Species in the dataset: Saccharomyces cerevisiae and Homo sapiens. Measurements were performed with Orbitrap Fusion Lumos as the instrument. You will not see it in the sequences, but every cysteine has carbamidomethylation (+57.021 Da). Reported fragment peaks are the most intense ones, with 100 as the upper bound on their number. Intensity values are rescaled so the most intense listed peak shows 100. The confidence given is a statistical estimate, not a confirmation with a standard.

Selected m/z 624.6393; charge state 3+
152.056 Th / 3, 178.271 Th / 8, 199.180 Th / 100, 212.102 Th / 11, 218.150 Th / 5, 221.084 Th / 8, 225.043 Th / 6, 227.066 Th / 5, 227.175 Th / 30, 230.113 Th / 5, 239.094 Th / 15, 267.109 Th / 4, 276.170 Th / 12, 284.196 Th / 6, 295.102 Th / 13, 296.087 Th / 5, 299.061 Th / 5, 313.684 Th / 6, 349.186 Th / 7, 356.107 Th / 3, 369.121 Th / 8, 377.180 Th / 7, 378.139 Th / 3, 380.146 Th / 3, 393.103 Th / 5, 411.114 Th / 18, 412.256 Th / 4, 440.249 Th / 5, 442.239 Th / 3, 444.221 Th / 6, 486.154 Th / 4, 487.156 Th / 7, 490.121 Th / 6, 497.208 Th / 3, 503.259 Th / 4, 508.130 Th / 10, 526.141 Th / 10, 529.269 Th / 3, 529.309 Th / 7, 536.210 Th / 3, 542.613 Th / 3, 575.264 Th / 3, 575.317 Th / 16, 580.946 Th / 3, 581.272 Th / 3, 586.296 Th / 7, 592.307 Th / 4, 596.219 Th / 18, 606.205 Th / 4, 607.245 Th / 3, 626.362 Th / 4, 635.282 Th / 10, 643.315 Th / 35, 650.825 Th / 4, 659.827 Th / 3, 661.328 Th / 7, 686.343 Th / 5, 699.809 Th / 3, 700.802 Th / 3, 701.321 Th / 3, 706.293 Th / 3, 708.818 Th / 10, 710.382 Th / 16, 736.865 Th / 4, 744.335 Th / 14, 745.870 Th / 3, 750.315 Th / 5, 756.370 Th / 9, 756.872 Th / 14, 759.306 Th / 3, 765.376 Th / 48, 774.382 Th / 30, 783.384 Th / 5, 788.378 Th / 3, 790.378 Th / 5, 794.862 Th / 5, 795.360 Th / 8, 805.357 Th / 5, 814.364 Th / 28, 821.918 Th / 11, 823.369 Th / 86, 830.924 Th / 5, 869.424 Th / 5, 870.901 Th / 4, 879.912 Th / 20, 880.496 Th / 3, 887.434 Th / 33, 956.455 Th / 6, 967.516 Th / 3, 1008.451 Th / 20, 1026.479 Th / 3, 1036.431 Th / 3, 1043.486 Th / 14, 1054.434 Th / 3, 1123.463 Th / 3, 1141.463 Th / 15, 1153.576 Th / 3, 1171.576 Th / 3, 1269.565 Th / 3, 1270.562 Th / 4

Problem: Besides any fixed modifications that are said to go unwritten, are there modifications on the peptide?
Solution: Yes, phosphorylation on S9.

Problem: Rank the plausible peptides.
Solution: LLGTAFKSS[Phospho]PFGGSSHAK
Match probability: 0.98
Other contenders: none found

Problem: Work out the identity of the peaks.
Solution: 199.18 = a2, 212.10 = internal GTA-H2O, 218.15 = y2, 227.18 = b2, 230.11 = internal GTA, 276.17 = internal FK, 284.20 = b3, 377.18 = internal GTAF, 442.24 = y4, 444.22 = y9²⁺, 529.27 = y5, 586.30 = y6, 635.28 = y12²⁺, 643.32 = y7, 659.83 = y13-H3PO4²⁺, 699.81 = y13-H2O²⁺, 708.82 = y13²⁺, 744.34 = y14²⁺, 745.87 = y15-H3PO4²⁺, 774.38 = y16-H3PO4²⁺, 790.38 = y8, 794.86 = y15²⁺, 795.36 = y15²⁺ isotope, 814.36 = y16-H2O²⁺, 823.37 = y16²⁺, 830.92 = y17-H3PO4²⁺, 869.42 = y9-H2O, 870.90 = y17-H2O²⁺, 879.91 = y17²⁺, 887.43 = y9, 956.46 = y10-H3PO4, 1036.43 = y10-H2O, 1043.49 = y11-H3PO4, 1054.43 = y10, 1123.46 = y11-H2O, 1141.46 = y11, 1171.58 = y12-H3PO4, 1269.57 = y12, 1270.56 = y12 isotope

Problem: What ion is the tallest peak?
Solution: The annotation at m/z 199.180 is a2, which stands for the first 2 residues (LL), charge 1+, minus CO.

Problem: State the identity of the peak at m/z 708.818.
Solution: m/z 708.818 is due to y13²⁺, that is, the last 13 residues (FKSSPFGGSSHAK), charge 2+.

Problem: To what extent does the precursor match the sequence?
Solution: The error is -1.0 ppm, given a calculated m/z of 624.6399.

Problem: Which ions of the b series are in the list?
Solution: b2 and b3.